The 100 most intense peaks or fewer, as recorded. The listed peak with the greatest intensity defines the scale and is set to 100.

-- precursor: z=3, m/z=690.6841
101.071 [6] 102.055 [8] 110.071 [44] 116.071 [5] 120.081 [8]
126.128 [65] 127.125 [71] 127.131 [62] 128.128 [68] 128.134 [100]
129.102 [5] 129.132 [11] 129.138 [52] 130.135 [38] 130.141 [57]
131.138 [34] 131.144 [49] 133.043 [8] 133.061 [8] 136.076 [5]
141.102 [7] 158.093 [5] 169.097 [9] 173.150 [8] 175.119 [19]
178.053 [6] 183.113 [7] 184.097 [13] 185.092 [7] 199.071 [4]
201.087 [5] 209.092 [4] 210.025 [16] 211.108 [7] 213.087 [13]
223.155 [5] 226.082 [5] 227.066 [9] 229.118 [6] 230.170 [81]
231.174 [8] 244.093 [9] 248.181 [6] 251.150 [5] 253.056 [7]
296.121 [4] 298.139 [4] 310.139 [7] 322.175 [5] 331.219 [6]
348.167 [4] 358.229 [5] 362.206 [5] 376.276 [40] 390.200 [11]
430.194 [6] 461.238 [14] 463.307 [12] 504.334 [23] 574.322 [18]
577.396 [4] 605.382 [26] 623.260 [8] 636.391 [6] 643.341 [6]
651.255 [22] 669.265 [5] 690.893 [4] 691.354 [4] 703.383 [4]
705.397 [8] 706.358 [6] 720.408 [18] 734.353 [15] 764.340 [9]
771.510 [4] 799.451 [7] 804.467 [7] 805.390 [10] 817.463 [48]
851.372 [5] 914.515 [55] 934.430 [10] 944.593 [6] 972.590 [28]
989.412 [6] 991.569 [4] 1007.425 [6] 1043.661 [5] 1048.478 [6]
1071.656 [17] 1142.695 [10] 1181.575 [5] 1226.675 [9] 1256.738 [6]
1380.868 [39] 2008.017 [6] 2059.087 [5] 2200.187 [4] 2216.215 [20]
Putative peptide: EPSSMHISSSLPPDTQK(tmt)
Confidence in the match: confident
Modifications: a TMT 6/10/11-plex tag on K17
Chemical formula: C85[13C]4H145N22[15N]O31S
Calculated monoisotopic mass: 2069.0302 Da
Share of listed intensity explained: 64%
Bond coverage: 7 of 16
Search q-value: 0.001
Protein match: E3 ubiquitin-protein ligase HUWE1 (HUWE1, Q7Z6Z7)
Residues: 3938-3954
Measured neutral mass: 2069.030 Da
Assigned peaks:
- imm(Q), 101.071
- a1, 102.055
- imm(H), 110.071
- reporter ion, 126.128
- reporter ion, 127.125
- reporter ion, 127.131
- reporter ion, 128.128
- reporter ion, 128.134
- reporter ion, 129.132
- reporter ion, 129.138
- reporter ion, 130.135
- reporter ion, 130.141
- reporter ion, 131.138
- reporter ion, 131.144
- b2-H2O, 209.092
- whole tag, 230.170
- whole tag iso1, 231.174
- b3-H2O, 296.121
- int. PPD, 310.139
- y1, 376.276
- y2, 504.334
- y3, 605.382
- b6-H2O, 651.255
- b6, 669.265
- y4-NH3, 703.383
- y4, 720.408
- b7-H2O, 764.340
- y5-H2O, 799.451
- y5, 817.463
- b8-H2O, 851.372
- y6, 914.515

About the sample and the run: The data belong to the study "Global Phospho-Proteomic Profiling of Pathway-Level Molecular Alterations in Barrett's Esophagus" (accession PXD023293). The sample under study is from Homo sapiens. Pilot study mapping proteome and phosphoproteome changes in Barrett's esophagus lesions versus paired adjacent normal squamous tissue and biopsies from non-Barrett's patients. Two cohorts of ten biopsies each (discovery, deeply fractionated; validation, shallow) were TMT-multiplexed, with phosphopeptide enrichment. Sample conditions: material: esophageal biopsy; multiplexed: Barrett's esophagus, paired adjacent normal and non-Barrett's control biopsies. Digestion: trypsin. The instrument used was Q Exactive HF-X. Note that fragments of known charge are reported as if singly charged.